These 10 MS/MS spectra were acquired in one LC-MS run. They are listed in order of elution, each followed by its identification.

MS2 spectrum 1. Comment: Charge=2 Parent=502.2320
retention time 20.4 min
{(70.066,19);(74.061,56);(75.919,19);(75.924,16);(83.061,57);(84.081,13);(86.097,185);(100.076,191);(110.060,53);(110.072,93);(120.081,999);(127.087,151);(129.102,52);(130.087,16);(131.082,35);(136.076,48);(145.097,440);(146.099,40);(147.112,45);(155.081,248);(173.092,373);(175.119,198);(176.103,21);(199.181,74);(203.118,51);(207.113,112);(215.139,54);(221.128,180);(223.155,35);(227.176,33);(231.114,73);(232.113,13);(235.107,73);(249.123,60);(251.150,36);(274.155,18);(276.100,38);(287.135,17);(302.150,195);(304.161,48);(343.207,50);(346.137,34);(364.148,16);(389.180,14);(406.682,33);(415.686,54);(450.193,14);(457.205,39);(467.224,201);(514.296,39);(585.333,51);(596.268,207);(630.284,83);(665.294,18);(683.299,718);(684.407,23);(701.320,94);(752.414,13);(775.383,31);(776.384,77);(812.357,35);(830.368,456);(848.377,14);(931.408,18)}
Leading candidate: ATFSEYER with an M+1 precursor
Certainty: firm
Assignments: imm T (74.061), imm F (120.081), imm Y (136.076), a_2 (145.097), a_2 M+1 (146.099), b_2-18 (155.081), b_2 (173.092), y_1 (175.119), FS-28 internal (207.113), TF-28 internal (221.128), TF-18 internal (231.114), FS internal (235.107), TF internal (249.123), y_2-17 (287.135), b_3-18 (302.150), y_2 (304.161), FSE-18 internal (346.137), FSE internal (364.148), b_4-18 (389.180), y_6-18^2 (406.682), y_6^2 (415.686), y_3-17 (450.193), y_7-18^2 (457.205), y_3 (467.224), y_4 (596.268), y_5-18 (665.294), y_5 (683.299), y_6-18 (812.357), y_6 (830.368), y_7 (931.408)

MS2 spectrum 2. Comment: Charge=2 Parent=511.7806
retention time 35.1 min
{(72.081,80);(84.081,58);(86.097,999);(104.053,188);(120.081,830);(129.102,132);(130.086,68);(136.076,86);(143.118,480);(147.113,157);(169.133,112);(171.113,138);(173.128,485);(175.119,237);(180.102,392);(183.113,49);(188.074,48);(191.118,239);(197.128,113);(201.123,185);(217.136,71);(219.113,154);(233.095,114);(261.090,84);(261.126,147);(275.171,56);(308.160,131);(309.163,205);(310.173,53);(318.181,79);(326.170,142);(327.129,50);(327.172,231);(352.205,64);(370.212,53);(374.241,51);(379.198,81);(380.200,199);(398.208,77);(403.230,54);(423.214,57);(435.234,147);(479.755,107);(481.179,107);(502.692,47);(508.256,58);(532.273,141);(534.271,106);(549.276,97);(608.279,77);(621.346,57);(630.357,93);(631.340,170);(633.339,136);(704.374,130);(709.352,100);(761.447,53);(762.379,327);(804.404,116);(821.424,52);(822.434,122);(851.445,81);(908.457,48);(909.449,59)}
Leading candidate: GIFAVC[Carbamidomethyl]VQK with an M+1 precursor
Certainty: firm
Assignments: imm V (72.081), imm K-17 (84.081), imm L/I (86.097), imm F (120.081), y_1-18 (129.102), y_1-17 (130.086), a_2 (143.118), y_1 (147.113), b_2 (171.113), y_2 (275.171), b_3 (318.181), y_3 (374.241), y_4 (534.271), y_5 (633.339), y_6 (704.374), y_7 (851.445)

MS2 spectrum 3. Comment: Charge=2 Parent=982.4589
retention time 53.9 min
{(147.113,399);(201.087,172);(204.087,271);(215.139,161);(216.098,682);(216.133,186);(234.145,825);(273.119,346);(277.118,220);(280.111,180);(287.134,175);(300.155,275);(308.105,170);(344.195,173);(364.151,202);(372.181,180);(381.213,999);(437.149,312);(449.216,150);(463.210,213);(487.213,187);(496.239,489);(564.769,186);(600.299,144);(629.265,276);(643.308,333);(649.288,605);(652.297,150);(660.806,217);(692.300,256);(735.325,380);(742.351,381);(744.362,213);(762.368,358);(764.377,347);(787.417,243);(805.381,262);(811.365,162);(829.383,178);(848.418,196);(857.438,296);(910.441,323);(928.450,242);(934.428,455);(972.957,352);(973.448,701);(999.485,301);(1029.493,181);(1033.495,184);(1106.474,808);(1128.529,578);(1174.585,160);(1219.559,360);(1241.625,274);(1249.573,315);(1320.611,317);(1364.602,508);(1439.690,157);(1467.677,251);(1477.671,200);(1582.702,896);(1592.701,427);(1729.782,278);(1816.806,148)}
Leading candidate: RYENELEGDLTFDFSK with an M+1 precursor
Certainty: firm
Assignments: y_1 (147.113), LT internal (215.139), y_2-18 (216.133), y_2 (234.145), LEG internal (300.155), TFD internal (364.151), y_3 (381.213), b_3 (449.216), y_4 (496.239), y_5 (643.308), b_11-17^2 (652.297), b_11^2 (660.806), b_5 (692.300), y_6 (744.362), b_6 (805.381), y_7 (857.438), b_7 (934.428), precursor-18^2 (972.957), precursor-17^2 (973.448), y_9 (1029.493), b_9 (1106.474), b_10 (1219.559), b_11 (1320.611), b_12 (1467.677), b_13 (1582.702), b_14 (1729.782), b_15 (1816.806)

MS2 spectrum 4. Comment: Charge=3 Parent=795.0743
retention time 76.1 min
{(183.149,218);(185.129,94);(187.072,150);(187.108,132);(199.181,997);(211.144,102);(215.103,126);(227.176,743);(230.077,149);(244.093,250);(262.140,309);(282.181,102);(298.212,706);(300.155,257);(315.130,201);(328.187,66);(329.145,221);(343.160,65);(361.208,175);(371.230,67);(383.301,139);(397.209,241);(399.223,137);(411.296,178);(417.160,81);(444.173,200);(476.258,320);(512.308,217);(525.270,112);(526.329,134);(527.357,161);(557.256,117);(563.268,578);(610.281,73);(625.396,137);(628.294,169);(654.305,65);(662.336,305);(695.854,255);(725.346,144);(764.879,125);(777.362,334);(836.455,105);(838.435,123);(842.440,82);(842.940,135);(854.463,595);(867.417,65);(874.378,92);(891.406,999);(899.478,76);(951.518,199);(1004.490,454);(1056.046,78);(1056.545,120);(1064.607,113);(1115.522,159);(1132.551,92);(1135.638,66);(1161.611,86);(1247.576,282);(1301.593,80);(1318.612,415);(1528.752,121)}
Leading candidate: LIAIDVNDPIADQLNDVSDVDK with an M+1 precursor
Certainty: firm
Assignments: PI-28 internal (183.149), IA internal (185.129), AD internal (187.072), VS internal (187.108), a_2 (199.181), PI internal (211.144), DV internal (215.103), b_2 (227.176), ND internal (230.077), DQ internal (244.093), y_2 (262.140), PIA internal (282.181), b_3 (298.212), AID internal (300.155), ADQ internal (315.130), IDV internal (328.187), DVN internal (329.145), LND internal (343.160), y_3 (361.208), a_4 (383.301), DPIA internal (397.209), AIDV internal (399.223), b_4 (411.296), DVSD internal (417.160), DVND internal (444.173), PIADQ internal (525.270), b_5 (526.329), y_5 (563.268), b_6 (625.396), y_6 (662.336), y_14^2 (764.879), y_7 (777.362), b_8-18 (836.455), b_8 (854.463), y_8-17 (874.378), y_8 (891.406), b_9 (951.518), y_9 (1004.490), b_10 (1064.607), y_10-17 (1115.522), y_10 (1132.551), b_11 (1135.638), y_11 (1247.576), y_12-17 (1301.593), y_12 (1318.612), y_14 (1528.752)

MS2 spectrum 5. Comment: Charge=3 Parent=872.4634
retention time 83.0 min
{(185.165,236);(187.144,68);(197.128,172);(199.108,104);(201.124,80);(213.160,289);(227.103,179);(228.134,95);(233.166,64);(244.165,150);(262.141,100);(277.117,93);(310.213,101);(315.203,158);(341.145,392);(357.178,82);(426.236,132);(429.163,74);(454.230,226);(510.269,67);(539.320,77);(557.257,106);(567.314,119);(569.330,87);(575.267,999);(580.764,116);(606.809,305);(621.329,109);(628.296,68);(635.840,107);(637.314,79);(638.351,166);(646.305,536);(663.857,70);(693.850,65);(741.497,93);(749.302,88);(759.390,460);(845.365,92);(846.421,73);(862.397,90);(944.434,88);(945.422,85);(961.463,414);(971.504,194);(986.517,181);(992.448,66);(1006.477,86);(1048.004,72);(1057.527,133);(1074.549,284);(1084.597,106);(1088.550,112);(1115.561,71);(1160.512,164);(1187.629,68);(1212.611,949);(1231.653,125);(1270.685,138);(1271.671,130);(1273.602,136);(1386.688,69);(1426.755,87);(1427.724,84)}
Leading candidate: LVINENYDIITLPENILAPTDDK with an M+2 precursor
Certainty: firm
Assignments: a_2 (185.165), PT internal (199.108), b_2 (213.160), PE internal (227.103), IN internal (228.134), y_2 (262.141), PEN internal (341.145), INE internal (357.178), PTDD internal (429.163), LPEN internal (454.230), y_5-18 (557.257), PENIL internal (567.314), b_5 (569.330), y_5 (575.267), y_11^2 (606.809), y_6-18 (628.296), PENILA internal (638.351), y_6 (646.305), y_7 (759.390), b_8-17 (944.434), b_8 (961.463), y_9 (986.517), b_9-17 (1057.527), b_9 (1074.549), y_10 (1115.561), b_10 (1187.629), y_11 (1212.611), y_13 (1426.755)

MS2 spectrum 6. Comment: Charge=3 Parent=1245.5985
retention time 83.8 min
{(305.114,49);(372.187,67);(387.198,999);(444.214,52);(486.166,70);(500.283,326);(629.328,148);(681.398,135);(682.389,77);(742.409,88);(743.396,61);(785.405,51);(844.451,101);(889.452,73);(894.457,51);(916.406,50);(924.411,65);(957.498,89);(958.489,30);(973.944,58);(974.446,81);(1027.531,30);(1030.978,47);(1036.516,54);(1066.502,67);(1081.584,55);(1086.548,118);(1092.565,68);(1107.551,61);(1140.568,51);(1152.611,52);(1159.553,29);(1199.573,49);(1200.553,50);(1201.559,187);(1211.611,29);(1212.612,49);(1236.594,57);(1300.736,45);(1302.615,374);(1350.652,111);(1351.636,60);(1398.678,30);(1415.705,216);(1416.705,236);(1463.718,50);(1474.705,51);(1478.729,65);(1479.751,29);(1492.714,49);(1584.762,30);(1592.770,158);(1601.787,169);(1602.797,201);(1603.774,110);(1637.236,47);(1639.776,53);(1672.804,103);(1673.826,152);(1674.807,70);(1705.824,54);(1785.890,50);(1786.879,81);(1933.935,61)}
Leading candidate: NKEPLVYTGDIEDEDEVLAWLTDENTLEIPDR with an M+3 precursor
Certainty: firm
Assignments: b_3 (372.187), y_3 (387.198), y_4 (500.283), y_5 (629.328), b_6 (681.398), y_6 (742.409), b_7 (844.451), b_16^2 (924.411), y_8 (957.498), b_17^2 (973.944), b_17^2 M+1 (974.446), y_9 (1086.548), y_10 (1201.559), b_11-18 (1212.612), y_11 (1302.615), y_12-17 (1398.678), y_12 (1415.705), y_12 M+1 (1416.705), b_13 (1474.705), y_13-17 (1584.762), y_13 (1601.787), y_13 M+1 (1602.797), b_14 (1603.774), y_14 (1672.804), y_15 (1785.890), y_15 M+1 (1786.879)

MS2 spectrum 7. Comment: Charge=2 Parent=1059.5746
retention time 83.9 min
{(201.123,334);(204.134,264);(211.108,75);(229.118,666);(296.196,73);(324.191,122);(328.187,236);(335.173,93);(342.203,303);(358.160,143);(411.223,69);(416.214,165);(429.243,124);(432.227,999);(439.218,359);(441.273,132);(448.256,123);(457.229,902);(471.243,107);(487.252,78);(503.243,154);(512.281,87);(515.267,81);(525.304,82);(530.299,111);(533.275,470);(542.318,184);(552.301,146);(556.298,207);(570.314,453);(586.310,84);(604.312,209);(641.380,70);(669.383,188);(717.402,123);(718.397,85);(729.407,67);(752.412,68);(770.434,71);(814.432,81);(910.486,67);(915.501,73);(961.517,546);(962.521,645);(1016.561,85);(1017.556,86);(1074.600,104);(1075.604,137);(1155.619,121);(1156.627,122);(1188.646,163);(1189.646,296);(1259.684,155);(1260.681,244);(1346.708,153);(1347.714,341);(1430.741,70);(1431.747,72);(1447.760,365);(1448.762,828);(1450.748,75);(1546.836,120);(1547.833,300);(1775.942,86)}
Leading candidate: EVIDLVTSANLPFLATPMGK with an M+2 precursor
Certainty: firm
Assignments: a_2 (201.123), y_2 (204.134), b_2-18 (211.108), b_2 (229.118), b_3-18 (324.191), VID internal (328.187), y_3 (335.173), b_3 (342.203), y_4 (432.227), b_4-18 (439.218), VIDL internal (441.273), b_4 (457.229), y_5-18 (515.267), PFLAT internal (530.299), y_5 (533.275), a_5 (542.318), b_5-18 (552.301), b_5 (570.314), y_6 (604.312), b_6 (669.383), y_7 (717.402), b_7-18 (752.412), b_7 (770.434), b_9-18 (910.486), y_9 (961.517), y_9 M+1 (962.521), y_10 (1074.600), y_10 M+1 (1075.604), b_11 (1155.619), b_11 M+1 (1156.627), y_11 (1188.646), y_11 M+1 (1189.646), y_12 (1259.684), y_12 M+1 (1260.681), y_13 (1346.708), y_13 M+1 (1347.714), y_14-17 (1430.741), y_14-17 M+1 (1431.747), y_14 (1447.760), y_14 M+1 (1448.762), y_15 (1546.836), y_15 M+1 (1547.833)

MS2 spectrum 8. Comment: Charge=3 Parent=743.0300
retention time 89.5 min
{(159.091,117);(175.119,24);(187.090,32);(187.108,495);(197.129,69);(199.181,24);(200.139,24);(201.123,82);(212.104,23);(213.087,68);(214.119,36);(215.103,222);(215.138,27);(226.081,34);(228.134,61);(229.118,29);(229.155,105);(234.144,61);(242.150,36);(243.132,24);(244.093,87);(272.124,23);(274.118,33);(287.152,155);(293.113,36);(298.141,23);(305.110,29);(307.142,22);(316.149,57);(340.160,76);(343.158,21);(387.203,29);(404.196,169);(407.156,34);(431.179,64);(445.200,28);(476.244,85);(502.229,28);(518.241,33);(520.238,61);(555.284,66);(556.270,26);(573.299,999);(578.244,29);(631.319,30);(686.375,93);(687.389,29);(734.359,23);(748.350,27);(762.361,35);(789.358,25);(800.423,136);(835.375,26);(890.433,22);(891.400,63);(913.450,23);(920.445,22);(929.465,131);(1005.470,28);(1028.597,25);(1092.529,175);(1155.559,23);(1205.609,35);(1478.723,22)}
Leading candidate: DVTDFGLSWLYENLPGGQSK with an M+1 precursor
Certainty: firm
Assignments: imm W (159.091), a_2 (187.108), NL-28 internal (200.139), VT internal (201.123), PGG internal (212.104), b_2 (215.103), EN-18 internal (226.081), NL internal (228.134), y_2 (234.144), EN internal (244.093), SW internal (274.118), y_6^2 (287.152), YE internal (293.113), b_3-18 (298.141), b_3 (316.149), PGGQ internal (340.160), LSW internal (387.203), YEN internal (407.156), b_4 (431.179), y_5 (476.244), LYEN internal (520.238), y_6-18 (555.284), y_6-17 (556.270), y_6 (573.299), b_5 (578.244), y_7 (686.375), b_7 (748.350), y_8 (800.423), b_8 (835.375), y_9 (929.465), y_10 (1092.529), y_11 (1205.609), y_13 (1478.723)

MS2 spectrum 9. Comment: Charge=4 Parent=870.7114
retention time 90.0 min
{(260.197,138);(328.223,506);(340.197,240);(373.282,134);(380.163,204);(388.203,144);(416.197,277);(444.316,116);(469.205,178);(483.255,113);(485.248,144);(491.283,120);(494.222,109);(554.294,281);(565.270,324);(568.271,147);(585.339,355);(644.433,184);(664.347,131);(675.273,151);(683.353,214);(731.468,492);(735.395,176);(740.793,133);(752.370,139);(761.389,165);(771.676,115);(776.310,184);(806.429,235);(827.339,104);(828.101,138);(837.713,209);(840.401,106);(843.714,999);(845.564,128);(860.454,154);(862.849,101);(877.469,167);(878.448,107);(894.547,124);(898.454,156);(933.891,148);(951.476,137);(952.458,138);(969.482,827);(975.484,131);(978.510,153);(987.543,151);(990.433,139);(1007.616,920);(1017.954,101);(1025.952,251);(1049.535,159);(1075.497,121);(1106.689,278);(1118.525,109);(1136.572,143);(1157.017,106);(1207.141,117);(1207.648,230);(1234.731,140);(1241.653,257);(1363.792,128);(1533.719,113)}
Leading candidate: LGGGMPGLSQAPPPSDAPVVDTAEQVYISSLALLK with an M+1 precursor
Certainty: good
Assignments: y_2 (260.197), y_3 (373.282), a_5 (388.203), b_5 (416.197), y_4 (444.316), PGLSQ internal (483.255), PPPSD internal (494.222), PGLSQA internal (554.294), y_6 (644.433), b_8 (683.353), y_7 (731.468), b_9-18 (752.370), b_10 (898.454), b_11-18 (951.476), b_11-17 (952.458), b_11 (969.482), y_9 (1007.616), y_10 (1106.689), y_23^2 (1207.141), y_23^2 M+1 (1207.648), y_11 (1234.731), y_12 (1363.792), b_17 (1533.719)

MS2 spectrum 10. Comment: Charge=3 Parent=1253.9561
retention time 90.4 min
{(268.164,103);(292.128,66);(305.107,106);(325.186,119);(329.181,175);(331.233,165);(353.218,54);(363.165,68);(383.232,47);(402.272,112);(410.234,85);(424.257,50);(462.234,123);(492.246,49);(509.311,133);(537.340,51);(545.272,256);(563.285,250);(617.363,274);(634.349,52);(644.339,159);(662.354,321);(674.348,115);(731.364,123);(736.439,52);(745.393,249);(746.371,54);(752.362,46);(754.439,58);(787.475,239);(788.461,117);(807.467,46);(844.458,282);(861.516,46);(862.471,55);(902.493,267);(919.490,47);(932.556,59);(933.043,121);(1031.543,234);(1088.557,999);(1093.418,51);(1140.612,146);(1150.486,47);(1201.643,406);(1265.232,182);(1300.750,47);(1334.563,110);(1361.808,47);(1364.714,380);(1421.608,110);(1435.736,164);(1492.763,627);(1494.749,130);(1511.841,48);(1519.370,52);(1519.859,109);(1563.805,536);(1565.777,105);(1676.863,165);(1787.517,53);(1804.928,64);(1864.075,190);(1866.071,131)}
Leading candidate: TVQYAVSLGGDTDTIAC[Carbamidomethyl]MAGAIAGAYLGEDGINTALAK with an M+1 precursor
Certainty: good
Assignments: QY internal (292.128), b_3 (329.181), y_3 (331.233), QYA internal (363.165), y_4 (402.272), VQYA internal (462.234), b_4 (492.246), b_5-18 (545.272), b_5 (563.285), y_6 (617.363), b_6-18 (644.339), b_6 (662.354), y_13-17^2 (674.348), b_7-18 (731.364), y_8 (787.475), b_8-18 (844.458), b_8 (862.471), y_9 (902.493), b_9 (919.490), y_10 (1031.543), y_11 (1088.557), y_12 (1201.643), y_13 (1364.714), y_14 (1435.736), y_15 (1492.763), y_16 (1563.805), y_17 (1676.863), y_19 (1804.928)

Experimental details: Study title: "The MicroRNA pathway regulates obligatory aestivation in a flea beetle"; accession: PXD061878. The specimen is from Psylliodes chrysocephalus. Experimental condition: material: whole body, adult females (pool of 4). Proteins were cut into peptides with trypsin. How were the spectra acquired? On Q Exactive, using HCD.